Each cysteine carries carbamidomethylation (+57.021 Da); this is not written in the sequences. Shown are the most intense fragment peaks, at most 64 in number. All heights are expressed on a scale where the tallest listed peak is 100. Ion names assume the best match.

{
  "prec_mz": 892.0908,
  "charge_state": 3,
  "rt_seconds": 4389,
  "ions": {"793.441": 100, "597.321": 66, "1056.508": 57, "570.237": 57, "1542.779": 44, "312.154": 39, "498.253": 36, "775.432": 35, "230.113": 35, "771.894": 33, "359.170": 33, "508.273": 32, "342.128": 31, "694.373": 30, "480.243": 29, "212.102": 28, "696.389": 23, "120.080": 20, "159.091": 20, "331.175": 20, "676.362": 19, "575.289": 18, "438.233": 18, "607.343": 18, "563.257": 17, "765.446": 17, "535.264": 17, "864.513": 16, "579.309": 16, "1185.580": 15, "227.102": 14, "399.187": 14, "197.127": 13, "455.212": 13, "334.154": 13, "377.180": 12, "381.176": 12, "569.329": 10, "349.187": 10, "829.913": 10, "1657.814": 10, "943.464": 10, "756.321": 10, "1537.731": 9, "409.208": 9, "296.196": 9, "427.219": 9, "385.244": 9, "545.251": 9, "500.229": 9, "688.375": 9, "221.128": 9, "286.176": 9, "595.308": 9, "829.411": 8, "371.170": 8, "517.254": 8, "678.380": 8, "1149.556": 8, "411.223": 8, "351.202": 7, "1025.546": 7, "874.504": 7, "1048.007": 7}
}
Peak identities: y3+ +FGK 351.202, y4+ +S 438.233, y5+ +H 575.289, y6+ +I 688.375, y9+ +THV 1025.546, y10+ +C 1185.580, y13+ +PFL 1542.779, y13++ 771.894, y14+ +D 1657.814, y14++ 829.411, y16++ +DI 943.464, y18++ +PE 1056.508, y19++ +W 1149.556, b3+ +GAT 230.113, b4+ +F 377.180, b5+ +W 563.257, y18-NH3++ 1048.007, b3-H2O+ 212.102, b4-H2O+ 359.170, b5-H2O+ 545.251, a4+ 349.187, a5+ 535.264, int PED 342.128, int PEDI 455.212, int PEDID 570.237, immonium F 120.080, immonium W 159.091, y14++ 13C 829.913
Potential peptides:
- GATFWPEDIDPFLCTHVIHSFGK (99%)
PTMs: only the fixed ones; Elemental formula: C125H176N30O34S; Calculated monoisotopic mass: 2673.2686 Da; Precursor mass error: -6.7 ppm; Bonds covered: 12 of 22; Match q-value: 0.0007; Precursor neutral mass: 2673.251 Da

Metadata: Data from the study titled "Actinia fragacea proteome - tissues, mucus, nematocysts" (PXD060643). Species of origin: Actinia fragacea. Sample details: extract: SDT buffer protein extract, trypsin digest. Protein digestion was performed with trypsin. Instrument: Q Exactive HF; fragmentation: HCD.